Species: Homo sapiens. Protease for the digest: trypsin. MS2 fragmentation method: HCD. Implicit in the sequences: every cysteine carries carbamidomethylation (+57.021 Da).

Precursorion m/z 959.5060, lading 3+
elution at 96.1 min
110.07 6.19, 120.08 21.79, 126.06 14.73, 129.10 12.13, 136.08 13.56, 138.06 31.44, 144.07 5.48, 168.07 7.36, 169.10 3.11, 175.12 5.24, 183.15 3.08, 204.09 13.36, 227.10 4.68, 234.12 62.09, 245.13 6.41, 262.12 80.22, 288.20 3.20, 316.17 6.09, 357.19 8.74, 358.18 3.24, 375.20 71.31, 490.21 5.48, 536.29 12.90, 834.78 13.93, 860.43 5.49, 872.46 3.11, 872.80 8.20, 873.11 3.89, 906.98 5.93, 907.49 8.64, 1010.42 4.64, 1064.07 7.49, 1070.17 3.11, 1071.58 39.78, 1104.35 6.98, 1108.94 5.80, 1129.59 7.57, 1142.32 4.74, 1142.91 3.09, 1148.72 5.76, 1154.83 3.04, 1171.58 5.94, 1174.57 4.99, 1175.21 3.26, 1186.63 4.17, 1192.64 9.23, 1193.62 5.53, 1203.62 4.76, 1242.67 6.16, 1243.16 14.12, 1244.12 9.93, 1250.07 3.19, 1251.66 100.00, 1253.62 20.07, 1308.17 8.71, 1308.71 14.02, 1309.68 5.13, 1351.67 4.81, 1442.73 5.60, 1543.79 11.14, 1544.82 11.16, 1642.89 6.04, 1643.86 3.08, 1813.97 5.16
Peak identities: 175.12 y1 | 1071.58 y9 | 536.29 y9^2 | 1442.73 y13 | 1543.79 y14 | 1642.89 y15 | 906.98 y17^2 | 1064.07 y20^2 | 1129.59 y21^2 | 1251.66 y23^2 | 872.46 y24^3 | 262.12 b2 | 375.20 b3 | 1351.67 b25^2 | 1242.67 y23-H2O^2 | 1243.16 y23-NH3^2 | 357.19 b3-H2O | 358.18 b3-NH3 | 234.12 a2 | 227.10 PE internal | 245.13 PF internal | 490.21 PFMN internal | 120.08 F immonium | 872.80 y24^3+i
First choice: NFIPFMNSLGLVTSNGLPEVENLSKR, 90%
Calculated monoisotopic mass: 2875.4902 Da; Bonds covered: 10 of 25; Organism: Homo sapiens; Observed mass: 2875.496 Da